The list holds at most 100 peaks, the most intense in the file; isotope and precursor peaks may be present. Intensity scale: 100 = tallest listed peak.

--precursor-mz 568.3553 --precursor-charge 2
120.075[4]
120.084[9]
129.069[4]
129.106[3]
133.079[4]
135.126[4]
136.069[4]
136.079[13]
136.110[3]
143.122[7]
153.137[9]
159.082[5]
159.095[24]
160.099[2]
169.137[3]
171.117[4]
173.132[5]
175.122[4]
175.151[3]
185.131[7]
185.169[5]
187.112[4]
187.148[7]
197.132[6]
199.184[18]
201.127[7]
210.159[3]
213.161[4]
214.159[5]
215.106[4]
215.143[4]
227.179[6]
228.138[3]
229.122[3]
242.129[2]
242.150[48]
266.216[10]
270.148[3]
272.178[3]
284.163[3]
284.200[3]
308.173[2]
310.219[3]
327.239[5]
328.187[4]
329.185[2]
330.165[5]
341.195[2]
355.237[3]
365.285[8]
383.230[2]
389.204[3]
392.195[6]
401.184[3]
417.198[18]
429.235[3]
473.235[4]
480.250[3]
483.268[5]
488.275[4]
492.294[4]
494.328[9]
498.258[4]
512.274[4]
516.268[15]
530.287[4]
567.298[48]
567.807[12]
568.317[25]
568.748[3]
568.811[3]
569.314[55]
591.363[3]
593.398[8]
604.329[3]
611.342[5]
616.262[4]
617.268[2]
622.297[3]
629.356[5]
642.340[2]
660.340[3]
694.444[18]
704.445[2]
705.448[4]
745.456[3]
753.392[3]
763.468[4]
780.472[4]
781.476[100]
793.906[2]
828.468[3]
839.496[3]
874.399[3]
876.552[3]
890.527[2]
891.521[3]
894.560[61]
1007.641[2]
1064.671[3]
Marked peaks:
y1 +K(+6.02): 153.137
y2 +L: 266.216
y3 +V: 365.285
y4 +E: 494.328
y5 +V: 593.398
y6 +T: 694.444
y7 +S: 781.476
y8 +I: 894.560
y9 +I: 1007.641
y10 +G: 1064.671
b2 +AG: 129.069
b3 +I: 242.150
b4 +I: 355.237
y1-H2O: 135.126
y7-H2O: 763.468
y8-H2O: 876.552
a3: 214.159
a4: 327.239
int(IS-CO): 173.132
int(VL-CO): 185.169
int(II-CO): 199.184
int(IS): 201.127
int(VL): 213.161
int(II): 227.179
int(VE): 229.122
int(GII): 284.200
int(VEV): 328.187
int(TVE): 330.165
int(STVE): 417.198
int(TVEV): 429.235
Potential peptides:
#1 AGIISTVEVLK(+6.02) - 0.99
Mods: a heavy SILAC label on K11
Precursor mass error: +0.4 ppm
Intensity explained: 48%
From protein: Puromycin-sensitive aminopeptidase (NPEPPS, P55786)
Position in protein: 628-638
Species: Homo sapiens
Observed mass: 1134.696 Da
Residues whose order the peaks leave open: none

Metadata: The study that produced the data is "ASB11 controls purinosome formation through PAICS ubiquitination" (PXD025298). Species: Homo sapiens. The study asks how the E3 ligase adaptor ASB11 controls purinosome formation through ubiquitination of the purine synthesis enzyme PAICS. Cells overexpressing ASB11 (heavy SILAC) or an empty vector (light SILAC) were treated with MG132 and mixed, and ubiquitinated peptides were enriched to map ASB11 substrates. Sample details: material: kidney cells; treatment: proteasome inhibitor MG132; dose: 1 mM; time: 16 hours; medium: SILAC DMEM with 10% dialyzed fetal bovine serum; extract: K-ε-GG ubiquitin remnant peptide enrichment; method: SILAC (heavy Arg10/Lys6 vs light), Orbitrap Elite; silac mix: ASB11 overexpression (heavy) vs empty vector (light). Proteolytic enzyme: trypsin. Dissociation method: HCD.